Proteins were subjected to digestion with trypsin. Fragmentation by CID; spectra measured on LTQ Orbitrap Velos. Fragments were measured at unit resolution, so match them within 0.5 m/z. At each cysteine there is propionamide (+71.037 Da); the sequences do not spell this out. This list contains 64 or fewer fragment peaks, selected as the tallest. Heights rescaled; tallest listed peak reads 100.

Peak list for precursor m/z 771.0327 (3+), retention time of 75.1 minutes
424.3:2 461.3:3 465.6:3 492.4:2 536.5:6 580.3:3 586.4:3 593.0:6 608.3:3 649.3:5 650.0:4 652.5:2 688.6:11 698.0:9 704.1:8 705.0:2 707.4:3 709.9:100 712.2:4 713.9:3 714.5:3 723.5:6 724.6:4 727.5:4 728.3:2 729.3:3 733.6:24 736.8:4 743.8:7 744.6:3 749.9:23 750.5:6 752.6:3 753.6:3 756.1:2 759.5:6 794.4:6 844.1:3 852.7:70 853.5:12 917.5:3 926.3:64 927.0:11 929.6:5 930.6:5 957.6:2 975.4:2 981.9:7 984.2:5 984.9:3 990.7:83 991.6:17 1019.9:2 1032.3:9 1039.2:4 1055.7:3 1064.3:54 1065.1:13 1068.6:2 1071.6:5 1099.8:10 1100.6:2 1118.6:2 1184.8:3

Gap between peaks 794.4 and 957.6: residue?
The spacing of 163.2 matches tyrosine (Y), whose residue mass is 163.1.

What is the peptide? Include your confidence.
LAM[Oxidation]EFYNELLNYAHYFTR (very high, 99%)

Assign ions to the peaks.
586.4: y4, 723.5: y5, 794.4: y6, 957.6: y7, 1071.6: y8, 1184.8: y9, 593.0: y9(2+), 852.7: y13(2+), 926.3: y14(2+), 990.7: y15(2+), 1064.3: y16(2+), 709.9: y16(3+), 1099.8: y17(2+), 733.6: y17(3+), 461.3: b4, 608.3: b5

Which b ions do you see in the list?
b4 and b5.

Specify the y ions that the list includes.
y4, y5, y6, y7, y8, y9, y13, y14, y15, y16 and y17.

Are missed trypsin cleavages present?
The peptide contains none.